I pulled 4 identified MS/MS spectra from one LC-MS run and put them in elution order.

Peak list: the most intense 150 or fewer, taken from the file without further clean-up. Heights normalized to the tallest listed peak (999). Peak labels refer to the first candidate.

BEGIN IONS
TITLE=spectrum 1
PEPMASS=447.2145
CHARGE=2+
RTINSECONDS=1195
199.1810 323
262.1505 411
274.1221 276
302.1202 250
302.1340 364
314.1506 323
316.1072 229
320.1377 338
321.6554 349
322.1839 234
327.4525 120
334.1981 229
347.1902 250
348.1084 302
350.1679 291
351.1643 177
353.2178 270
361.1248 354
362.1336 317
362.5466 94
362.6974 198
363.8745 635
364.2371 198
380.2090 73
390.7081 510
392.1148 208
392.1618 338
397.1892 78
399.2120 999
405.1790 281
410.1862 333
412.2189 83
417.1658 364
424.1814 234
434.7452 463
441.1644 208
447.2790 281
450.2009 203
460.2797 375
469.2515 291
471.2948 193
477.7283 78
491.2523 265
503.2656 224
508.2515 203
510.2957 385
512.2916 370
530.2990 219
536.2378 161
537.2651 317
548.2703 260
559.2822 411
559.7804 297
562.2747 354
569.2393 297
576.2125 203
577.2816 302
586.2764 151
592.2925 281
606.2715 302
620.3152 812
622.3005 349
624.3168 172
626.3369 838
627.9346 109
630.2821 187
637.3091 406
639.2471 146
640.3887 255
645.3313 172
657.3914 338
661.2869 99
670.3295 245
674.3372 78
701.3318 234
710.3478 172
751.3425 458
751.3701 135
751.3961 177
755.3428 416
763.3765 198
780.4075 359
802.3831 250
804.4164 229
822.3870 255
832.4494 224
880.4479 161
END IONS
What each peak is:
  347.1902 y3
  460.2797 y4
  620.3152 y5
  751.3425 y6
  822.3870 y7
  274.1221 b3
Suggested sequence: AAMC[+57.0215]IAEK [90%]
PTMs: carbamidomethylation on C4

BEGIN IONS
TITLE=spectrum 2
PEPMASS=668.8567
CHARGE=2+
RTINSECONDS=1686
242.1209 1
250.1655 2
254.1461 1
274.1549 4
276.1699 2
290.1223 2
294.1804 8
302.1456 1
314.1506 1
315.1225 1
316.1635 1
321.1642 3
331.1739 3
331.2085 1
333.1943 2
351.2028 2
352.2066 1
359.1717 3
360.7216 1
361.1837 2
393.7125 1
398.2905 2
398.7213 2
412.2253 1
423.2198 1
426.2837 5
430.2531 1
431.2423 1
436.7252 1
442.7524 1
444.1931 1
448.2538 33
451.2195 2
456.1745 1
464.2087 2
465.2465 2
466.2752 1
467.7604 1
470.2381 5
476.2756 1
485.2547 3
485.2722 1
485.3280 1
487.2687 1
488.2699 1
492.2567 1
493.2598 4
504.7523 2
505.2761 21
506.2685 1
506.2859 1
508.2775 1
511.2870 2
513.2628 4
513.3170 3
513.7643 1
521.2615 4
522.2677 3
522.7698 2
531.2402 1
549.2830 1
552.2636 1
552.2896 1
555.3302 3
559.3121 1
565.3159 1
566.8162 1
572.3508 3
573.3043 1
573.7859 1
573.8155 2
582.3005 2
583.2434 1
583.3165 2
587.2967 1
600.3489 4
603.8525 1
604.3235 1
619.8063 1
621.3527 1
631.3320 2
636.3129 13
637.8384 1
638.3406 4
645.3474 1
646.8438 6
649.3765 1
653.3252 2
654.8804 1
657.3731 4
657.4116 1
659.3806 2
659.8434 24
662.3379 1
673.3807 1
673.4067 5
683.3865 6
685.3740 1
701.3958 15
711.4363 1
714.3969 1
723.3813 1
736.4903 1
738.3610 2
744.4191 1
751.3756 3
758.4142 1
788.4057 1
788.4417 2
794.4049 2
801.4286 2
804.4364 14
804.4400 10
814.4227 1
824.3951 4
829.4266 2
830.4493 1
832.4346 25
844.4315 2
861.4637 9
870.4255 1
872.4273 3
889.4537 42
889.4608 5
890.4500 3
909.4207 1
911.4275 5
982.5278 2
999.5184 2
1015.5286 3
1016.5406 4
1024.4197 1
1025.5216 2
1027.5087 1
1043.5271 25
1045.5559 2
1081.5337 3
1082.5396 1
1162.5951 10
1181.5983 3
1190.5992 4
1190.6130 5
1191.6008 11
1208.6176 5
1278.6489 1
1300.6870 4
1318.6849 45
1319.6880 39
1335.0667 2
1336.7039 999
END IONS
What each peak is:
  294.1804 y2
  351.2028 y3
  448.2538 y4
  505.2761 y5
  636.3129 y6
  824.3951 y8
  911.4275 y9
  1081.5337 y11
  426.2837 b4
  513.3170 b5
  600.3489 b6
  701.3958 b7
  832.4346 b8
  889.4537 b9
  1043.5271 b11
  1190.5992 b12
  276.1699 y2-H2O
  1162.5951 y12-H2O
  583.3165 b6-NH3
  683.3865 b7-H2O
  814.4227 b8-H2O
  872.4273 b9-NH3
  1025.5216 b11-H2O
  513.2628 b11-H2O²⁺
  572.3508 a6
  804.4364 a8
  861.4637 a9
  1015.5286 a11
  659.8434 precursor-H2O²⁺
  1336.7039 precursor
  513.7643 b11-H2O²⁺+i
  890.4500 b9+i
  1016.5406 a11+i
  1082.5396 y11+i
Suggested sequence: RVGLSSTMGPGFK [90%]
PTMs: none

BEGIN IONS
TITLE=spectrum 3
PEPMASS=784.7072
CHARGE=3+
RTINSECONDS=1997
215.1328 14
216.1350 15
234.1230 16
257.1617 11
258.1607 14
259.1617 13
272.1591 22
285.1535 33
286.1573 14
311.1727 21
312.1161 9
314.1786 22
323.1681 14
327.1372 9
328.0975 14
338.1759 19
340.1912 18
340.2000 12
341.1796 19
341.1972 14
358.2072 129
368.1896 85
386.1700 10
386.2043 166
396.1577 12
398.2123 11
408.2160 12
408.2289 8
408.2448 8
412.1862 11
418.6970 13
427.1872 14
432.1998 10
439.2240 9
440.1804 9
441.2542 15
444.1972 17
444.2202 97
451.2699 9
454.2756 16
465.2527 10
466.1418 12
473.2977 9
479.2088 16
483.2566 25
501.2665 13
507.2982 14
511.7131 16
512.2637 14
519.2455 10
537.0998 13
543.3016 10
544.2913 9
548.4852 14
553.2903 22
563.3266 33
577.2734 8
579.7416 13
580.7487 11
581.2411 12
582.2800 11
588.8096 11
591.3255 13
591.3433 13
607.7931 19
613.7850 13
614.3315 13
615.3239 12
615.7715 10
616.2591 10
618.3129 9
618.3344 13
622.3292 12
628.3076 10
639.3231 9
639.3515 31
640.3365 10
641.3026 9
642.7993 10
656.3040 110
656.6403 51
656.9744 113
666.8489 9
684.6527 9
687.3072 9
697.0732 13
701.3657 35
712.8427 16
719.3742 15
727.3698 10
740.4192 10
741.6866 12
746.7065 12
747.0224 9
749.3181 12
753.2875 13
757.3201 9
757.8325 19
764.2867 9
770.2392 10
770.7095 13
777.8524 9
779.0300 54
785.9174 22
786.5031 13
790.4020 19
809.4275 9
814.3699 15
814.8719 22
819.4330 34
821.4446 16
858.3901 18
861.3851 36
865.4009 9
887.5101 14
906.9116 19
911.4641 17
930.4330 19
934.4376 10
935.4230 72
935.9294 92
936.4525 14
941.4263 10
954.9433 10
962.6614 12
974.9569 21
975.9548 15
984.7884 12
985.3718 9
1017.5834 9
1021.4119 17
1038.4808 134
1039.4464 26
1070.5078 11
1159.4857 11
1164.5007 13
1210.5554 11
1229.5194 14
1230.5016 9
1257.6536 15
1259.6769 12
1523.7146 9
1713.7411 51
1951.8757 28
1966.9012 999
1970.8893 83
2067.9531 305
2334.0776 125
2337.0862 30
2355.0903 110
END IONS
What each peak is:
  444.2202 y4
  614.3315 y6
  701.3657 y7
  861.3851 y8
  1021.4119 y9
  579.7416 y10²⁺
  1229.5194 y11
  757.3201 y13²⁺
  1713.7411 y15
  906.9116 y16²⁺
  935.4230 y17²⁺
  1966.9012 y18
  2067.9531 y19
  285.1535 b4
  386.2043 b5
  483.2566 b6
  639.3515 b8
  954.9433 b19²⁺
  427.1872 y4-NH3
  974.9569 y18-H2O²⁺
  368.1896 b5-H2O
  465.2527 b6-H2O
  821.4446 b10-H2O
  553.2903 b12-H2O²⁺
  588.8096 b13-H2O²⁺
  257.1617 a4
  358.2072 a5
  779.0300 precursor-NH3³⁺
  272.1591 int(GLT)
  341.1796 int(PGVS)
  591.3255 int(PGVSLH)
  286.1573 b4+i
  935.9294 y17²⁺+i
Suggested sequence: GGGLTPGVSLHFAHC[+57.0215]C[+57.0215]SAVPGDR [99%]
PTMs: carbamidomethylation on C15 and carbamidomethylation on C16

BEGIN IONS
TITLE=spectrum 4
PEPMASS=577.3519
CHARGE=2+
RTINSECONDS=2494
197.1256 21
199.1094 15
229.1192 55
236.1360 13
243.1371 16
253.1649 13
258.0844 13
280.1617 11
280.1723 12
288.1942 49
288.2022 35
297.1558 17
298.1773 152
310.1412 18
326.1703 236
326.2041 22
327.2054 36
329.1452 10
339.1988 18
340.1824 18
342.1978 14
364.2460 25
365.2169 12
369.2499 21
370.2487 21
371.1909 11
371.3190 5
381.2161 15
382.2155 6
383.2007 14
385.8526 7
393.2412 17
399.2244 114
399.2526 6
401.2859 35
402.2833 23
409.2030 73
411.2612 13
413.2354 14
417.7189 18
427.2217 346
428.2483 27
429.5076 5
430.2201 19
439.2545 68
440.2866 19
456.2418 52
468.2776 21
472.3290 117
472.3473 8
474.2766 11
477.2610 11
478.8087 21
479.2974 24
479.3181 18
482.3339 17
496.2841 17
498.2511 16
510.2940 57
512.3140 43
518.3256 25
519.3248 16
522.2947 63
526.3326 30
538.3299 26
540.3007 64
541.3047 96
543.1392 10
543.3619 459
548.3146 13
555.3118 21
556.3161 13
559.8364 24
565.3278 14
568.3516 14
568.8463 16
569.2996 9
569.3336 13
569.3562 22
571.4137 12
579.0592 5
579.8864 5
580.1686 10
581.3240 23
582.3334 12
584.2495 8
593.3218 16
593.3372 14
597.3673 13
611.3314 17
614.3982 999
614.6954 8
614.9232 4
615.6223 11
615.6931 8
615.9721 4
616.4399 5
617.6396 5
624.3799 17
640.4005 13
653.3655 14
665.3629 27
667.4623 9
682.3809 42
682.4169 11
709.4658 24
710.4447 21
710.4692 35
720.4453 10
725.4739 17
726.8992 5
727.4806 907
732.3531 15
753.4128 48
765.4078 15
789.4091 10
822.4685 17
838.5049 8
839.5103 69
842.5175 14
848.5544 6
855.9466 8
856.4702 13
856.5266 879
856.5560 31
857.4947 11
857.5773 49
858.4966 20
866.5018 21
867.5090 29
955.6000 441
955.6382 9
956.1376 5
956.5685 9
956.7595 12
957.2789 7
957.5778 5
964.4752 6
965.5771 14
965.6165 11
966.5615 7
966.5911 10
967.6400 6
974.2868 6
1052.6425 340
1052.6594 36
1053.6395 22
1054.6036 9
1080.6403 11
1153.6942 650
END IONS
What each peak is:
  288.2022 y2
  401.2859 y3
  472.3290 y4
  543.3619 y5
  614.3982 y6
  727.4806 y7
  364.2460 y7²⁺
  856.5266 y8
  955.6000 y9
  1052.6425 y10
  199.1094 b2
  298.1773 b3
  427.2217 b4
  540.3007 b5
  611.3314 b6
  682.3809 b7
  753.4128 b8
  866.5018 b9
  526.3326 y5-NH3
  597.3673 y6-NH3
  710.4447 y7-NH3
  838.5049 y8-H2O
  839.5103 y8-NH3
  280.1617 b3-H2O
  409.2030 b4-H2O
  522.2947 b5-H2O
  593.3218 b6-H2O
  399.2244 a4
  568.3516 precursor-H2O²⁺
  568.8463 precursor-NH3²⁺
  1153.6942 precursor
  229.1192 int(VE)
  326.1703 int(PVE)
  327.2054 int(IAAA)
  369.2499 int(AALI)
  439.2545 int(PVEI)
  510.2940 int(PVEIA)
  1053.6395 y10+i
Suggested sequence: TPVEIAAALIR [99%]
PTMs: none

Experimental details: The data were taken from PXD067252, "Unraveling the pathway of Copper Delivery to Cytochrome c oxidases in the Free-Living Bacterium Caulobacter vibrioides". In terms of species, the sample is from Caulobacter vibrioides NA1000. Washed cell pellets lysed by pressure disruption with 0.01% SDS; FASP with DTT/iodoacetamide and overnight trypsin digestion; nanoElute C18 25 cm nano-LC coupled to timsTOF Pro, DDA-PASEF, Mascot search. Sample conditions: strain: NA1000; material: whole cells. The digesting enzyme was trypsin. Instrument: timsTOF Pro.